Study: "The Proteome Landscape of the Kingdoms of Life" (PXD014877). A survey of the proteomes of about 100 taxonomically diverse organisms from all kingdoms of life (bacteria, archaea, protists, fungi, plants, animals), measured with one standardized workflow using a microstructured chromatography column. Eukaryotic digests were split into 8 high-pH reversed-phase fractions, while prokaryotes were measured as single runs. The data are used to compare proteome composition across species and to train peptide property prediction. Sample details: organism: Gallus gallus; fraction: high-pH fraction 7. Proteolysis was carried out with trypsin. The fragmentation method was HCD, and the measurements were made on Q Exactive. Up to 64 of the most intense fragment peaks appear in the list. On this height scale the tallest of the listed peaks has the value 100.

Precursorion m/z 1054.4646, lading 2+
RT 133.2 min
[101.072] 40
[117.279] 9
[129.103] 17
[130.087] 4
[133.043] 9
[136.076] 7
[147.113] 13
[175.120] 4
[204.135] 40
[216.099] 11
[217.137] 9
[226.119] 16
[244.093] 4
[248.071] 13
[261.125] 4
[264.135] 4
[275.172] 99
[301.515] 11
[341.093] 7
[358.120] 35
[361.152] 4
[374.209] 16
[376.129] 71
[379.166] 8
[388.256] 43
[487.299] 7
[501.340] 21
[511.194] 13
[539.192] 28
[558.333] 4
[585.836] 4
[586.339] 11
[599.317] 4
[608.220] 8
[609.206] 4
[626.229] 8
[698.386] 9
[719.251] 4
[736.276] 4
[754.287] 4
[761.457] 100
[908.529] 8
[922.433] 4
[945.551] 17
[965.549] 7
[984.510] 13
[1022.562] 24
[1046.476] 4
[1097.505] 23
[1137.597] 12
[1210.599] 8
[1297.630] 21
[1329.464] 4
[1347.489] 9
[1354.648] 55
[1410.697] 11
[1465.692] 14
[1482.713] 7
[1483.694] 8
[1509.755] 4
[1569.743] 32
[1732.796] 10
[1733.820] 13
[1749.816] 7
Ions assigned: imm. Q at 101.07, y1-H2O at 129.10, y1-NH3 at 130.09, a1 at 133.04, imm. Y at 136.08, y1 at 147.11, y2 at 204.14, int(SQ) at 216.10, b2 at 248.07, int(PY) at 261.13, y3 at 275.17, b3-H2O at 358.12, int(PYL) at 374.21, b3 at 376.13, y4 at 388.26, y5 at 501.34, b4 at 539.19, int(PYLIA) at 558.33, b5-H2O at 608.22, b5-NH3 at 609.21, b5 at 626.23, b6-H2O at 736.28, b6 at 754.29, y7 at 761.46, y8 at 908.53, y9 at 965.55, y10 at 1022.56, y11 at 1137.60, y12 at 1297.63, b12-H2O at 1329.46, b12 at 1347.49, y13 at 1354.65, y14-NH3 at 1465.69, y14 at 1482.71, y15 at 1569.74, y16 at 1732.80
Top candidate: C(+57.02)SQYSQGC(+57.02)DGGFPYLIAGK (very high)
Modifications: carbamidomethylation on C1 and carbamidomethylation on C8
Calculated monoisotopic mass: 2106.9139 Da
Mass error: +0.3 ppm
Explained intensity: 77%
Bonds covered: 16 of 18
Source protein: Dipeptidyl peptidase 1 (CTSC, A0A8V0XNR7)
Position in protein: 288-306
Protein's organism: Gallus gallus
Cleavage: one end was not made by the enzyme